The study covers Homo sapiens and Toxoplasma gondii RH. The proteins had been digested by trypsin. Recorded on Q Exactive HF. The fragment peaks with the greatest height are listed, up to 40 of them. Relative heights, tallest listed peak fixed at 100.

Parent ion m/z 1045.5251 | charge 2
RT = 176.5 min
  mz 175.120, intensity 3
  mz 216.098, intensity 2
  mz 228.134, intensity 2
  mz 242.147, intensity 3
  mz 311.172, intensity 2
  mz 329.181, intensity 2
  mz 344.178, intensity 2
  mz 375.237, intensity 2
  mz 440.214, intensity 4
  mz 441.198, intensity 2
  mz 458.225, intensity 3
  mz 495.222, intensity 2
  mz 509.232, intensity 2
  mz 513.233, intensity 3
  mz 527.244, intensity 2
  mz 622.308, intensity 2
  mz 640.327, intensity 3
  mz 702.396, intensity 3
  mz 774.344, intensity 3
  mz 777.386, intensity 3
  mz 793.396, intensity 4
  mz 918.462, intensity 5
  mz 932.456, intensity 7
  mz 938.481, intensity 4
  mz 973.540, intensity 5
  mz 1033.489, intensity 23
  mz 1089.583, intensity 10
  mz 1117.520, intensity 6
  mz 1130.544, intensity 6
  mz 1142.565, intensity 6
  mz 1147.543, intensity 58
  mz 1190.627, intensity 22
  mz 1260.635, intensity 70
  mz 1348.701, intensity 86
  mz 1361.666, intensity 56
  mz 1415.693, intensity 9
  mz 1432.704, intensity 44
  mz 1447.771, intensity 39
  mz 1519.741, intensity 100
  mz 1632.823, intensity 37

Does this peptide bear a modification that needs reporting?
No reportable modification.

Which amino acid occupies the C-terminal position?
Arginine (R)

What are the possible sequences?
#1 LNTELSATLNTSSTSFTFR (0.99)

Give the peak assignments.
1519.741 (y14), 1260.635 (y11), 1147.543 (y10), 1361.666 (y12), 1432.704 (y13), 1632.823 (y15), 1033.489 (y9), 1415.693 (b14-H2O), 932.456 (y8), 440.214 (b4-H2O), 458.225 (b4), 640.327 (b6-H2O), 175.120 (y1), 228.134 (b2), 329.181 (b3), 622.308 (y11-NH3^2), 441.198 (b4-NH3), 311.172 (b3-H2O), 216.098 (internal NT)